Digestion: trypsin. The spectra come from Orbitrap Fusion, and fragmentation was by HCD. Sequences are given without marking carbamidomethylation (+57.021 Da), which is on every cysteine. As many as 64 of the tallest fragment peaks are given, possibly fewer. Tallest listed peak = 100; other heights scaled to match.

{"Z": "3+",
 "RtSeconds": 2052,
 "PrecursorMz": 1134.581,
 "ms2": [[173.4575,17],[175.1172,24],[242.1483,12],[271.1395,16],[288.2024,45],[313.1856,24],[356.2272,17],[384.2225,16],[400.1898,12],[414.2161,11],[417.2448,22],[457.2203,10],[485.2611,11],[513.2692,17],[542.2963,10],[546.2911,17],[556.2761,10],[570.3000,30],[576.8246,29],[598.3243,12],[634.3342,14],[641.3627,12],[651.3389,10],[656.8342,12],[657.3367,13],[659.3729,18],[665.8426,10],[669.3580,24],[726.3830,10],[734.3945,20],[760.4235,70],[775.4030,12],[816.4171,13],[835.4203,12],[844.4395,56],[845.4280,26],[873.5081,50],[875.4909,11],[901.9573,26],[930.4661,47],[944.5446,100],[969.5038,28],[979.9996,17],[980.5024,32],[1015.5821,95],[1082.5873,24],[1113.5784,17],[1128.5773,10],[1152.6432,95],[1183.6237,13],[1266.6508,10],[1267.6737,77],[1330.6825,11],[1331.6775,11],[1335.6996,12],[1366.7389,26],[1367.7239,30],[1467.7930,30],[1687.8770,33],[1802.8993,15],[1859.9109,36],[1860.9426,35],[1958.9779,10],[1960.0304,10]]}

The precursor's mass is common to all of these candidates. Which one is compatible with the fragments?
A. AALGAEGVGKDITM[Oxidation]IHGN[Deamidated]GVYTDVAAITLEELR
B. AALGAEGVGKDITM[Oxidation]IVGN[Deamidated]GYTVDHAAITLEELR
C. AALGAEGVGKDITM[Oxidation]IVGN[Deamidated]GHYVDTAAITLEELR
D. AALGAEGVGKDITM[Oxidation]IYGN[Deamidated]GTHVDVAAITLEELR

Option B. Matched b and y ions per candidate: 22 for A, 35 for B, 28 for C and 22 for D.

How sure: 99%
Peak assignments: 175.12 = y_1, 288.20 = y_2, 313.19 = b_4, 384.22 = b_5, 417.24 = y_3, 485.26 = b_11^2, 513.27 = b_6, 546.29 = y_4, 576.82 = y_10^2, 634.33 = y_11^2, 641.36 = y_5-H2O, 651.34 = b_8-H2O, 656.83 = b_14-H2O^2, 657.34 = b_14-NH3^2, 659.37 = y_5, 665.84 = b_14^2, 669.36 = b_8, 726.38 = b_9, 734.39 = y_13^2, 760.42 = y_6, 835.42 = y_15-H2O^2, 844.44 = y_15^2, 873.51 = y_7, 901.96 = y_16^2, 930.47 = y_17^2, 944.54 = y_8, 969.50 = b_11, 980.00 = y_18^2, 980.50 = y_18^2 13C, 1015.58 = y_9, 1082.59 = b_12, 1128.58 = prec-H2O^3, 1152.64 = y_10, 1183.62 = b_13, 1267.67 = y_11, 1330.68 = b_14, 1331.68 = b_14 13C, 1366.74 = y_12, 1467.79 = y_13, 1687.88 = y_15, 1802.90 = y_16, 1859.91 = y_17, 1958.98 = y_18